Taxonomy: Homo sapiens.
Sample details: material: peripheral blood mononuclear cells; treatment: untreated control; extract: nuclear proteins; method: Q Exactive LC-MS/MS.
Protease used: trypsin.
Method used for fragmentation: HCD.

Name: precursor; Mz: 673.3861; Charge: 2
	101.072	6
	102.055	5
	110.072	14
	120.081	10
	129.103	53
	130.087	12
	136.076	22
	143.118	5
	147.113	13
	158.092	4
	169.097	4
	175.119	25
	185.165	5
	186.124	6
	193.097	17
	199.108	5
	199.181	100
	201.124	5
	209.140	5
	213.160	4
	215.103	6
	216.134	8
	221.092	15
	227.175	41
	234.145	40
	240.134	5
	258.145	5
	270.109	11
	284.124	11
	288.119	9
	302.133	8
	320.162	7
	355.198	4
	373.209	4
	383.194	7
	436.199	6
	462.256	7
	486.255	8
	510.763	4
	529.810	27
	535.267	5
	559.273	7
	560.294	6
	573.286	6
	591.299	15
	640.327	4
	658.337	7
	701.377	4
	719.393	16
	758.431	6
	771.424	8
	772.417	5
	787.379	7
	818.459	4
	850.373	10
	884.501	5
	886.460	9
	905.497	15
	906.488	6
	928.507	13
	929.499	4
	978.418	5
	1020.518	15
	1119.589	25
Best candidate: LIVDSVKELDSK [fairly confident]
Mods: none
Elemental formula: C59H104N14O21
Intensity explained: 59%
Cleavages seen: 9 of 11
Source protein: Double-strand-break repair protein rad21 homolog (RAD21, O60216)
Taxon: Homo sapiens
Order not shown by the fragments: L9-D10
Assigned peaks: 147.11 -> y(1), 234.15 -> y(2), 462.26 -> y(4), 591.30 -> y(5), 719.39 -> y(6), 818.46 -> y(7), 905.50 -> y(8), 1020.52 -> y(9), 510.76 -> y(9)++, 1119.59 -> y(10), 560.29 -> y(10)++, 227.18 -> b(2), 884.50 -> b(8), 129.10 -> y(1)-H2O, 130.09 -> y(1)-NH3, 216.13 -> y(2)-H2O, 573.29 -> y(5)-H2O, 701.38 -> y(6)-H2O, 199.18 -> a(2), 185.17 -> internal IV-CO, 213.16 -> internal IV, 215.10 -> internal VD, 240.13 -> internal KE-H2O, 258.15 -> internal KE, 284.12 -> internal VDS-H2O, 302.13 -> internal VDS, 486.26 -> internal KELD, 102.06 -> E immonium